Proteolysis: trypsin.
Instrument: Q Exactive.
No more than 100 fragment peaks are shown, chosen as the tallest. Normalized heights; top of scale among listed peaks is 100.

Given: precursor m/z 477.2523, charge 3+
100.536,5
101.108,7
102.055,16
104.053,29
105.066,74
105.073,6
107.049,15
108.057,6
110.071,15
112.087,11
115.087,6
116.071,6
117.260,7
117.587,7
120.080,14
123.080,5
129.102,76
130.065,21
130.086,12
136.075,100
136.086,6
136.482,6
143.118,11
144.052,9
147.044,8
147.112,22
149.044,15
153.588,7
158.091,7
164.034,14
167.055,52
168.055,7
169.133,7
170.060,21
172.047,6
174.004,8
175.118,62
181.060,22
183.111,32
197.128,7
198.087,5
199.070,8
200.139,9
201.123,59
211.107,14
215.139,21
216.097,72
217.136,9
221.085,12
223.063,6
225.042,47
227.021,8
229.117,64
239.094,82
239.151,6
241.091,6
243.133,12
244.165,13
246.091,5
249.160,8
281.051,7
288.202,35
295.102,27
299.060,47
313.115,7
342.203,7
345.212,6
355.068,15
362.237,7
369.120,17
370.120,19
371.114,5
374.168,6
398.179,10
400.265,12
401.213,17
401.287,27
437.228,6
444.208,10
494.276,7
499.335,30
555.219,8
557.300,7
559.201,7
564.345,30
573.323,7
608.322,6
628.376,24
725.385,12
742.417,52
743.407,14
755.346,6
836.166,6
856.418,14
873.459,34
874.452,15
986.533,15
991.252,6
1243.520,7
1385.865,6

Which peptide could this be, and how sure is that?
SQVEIMNEVRPK (0.99)

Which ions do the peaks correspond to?
101.11 = K immonium, 102.06 = E immonium, 104.05 = M immonium, 112.09 = R-NH3 immonium, 129.10 = y1-H2O+, 130.09 = y1-NH3+, 147.11 = y1+, 198.09 = b2-H2O+, 199.07 = b2-NH3+, 216.10 = b2+, 244.17 = y2+, 342.20 = int VEI, 400.27 = y3+, 437.23 = y7++, 444.21 = b4+, 499.34 = y4+, 628.38 = y5+, 725.39 = y6-NH3+, 742.42 = y6+, 873.46 = y7+, 986.53 = y8+

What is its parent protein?
Acriflavin resistance protein acrB (acrB, A0A0K2G7X4), residues 643 to 654.

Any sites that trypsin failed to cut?
Zero.

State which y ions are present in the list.
y1, y2, y3, y4, y5, y6, y7 and y8.